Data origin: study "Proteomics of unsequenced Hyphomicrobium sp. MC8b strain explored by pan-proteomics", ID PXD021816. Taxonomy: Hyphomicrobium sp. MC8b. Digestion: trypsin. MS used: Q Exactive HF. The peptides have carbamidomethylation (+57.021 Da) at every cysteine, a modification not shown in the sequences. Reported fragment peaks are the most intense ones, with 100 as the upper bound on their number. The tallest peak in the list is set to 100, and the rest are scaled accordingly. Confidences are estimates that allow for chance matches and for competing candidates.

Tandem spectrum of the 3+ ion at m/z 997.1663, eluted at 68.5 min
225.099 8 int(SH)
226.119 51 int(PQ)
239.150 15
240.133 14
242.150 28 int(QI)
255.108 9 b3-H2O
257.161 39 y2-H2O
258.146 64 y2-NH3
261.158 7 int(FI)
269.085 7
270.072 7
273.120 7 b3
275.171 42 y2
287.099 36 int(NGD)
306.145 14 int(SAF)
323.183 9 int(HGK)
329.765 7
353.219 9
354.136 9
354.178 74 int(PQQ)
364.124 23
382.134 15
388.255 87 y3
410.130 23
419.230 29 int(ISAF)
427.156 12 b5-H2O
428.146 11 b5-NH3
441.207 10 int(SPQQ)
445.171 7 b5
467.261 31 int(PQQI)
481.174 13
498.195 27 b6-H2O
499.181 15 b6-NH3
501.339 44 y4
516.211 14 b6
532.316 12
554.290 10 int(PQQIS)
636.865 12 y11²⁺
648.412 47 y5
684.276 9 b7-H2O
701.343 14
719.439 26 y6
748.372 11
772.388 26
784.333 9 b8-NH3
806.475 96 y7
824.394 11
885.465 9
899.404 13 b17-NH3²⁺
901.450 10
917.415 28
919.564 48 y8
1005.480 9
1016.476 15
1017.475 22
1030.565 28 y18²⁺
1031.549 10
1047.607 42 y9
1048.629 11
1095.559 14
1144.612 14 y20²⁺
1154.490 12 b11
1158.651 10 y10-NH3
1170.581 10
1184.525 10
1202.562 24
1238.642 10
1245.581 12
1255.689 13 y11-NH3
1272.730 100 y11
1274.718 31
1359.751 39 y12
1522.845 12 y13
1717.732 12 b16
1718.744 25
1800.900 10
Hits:
- GTNGDAWVESHGKQYSPQQISAFILQK | secure
Monoisotopic mass: 2988.4730 Da
Mass error: +1.4 ppm
Matched intensity: 72%
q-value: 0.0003
Order taken from the database: G1-N3, G4-D5, V8-E9, S10-H11, G12-Q14, P17-Q18, Q26-K27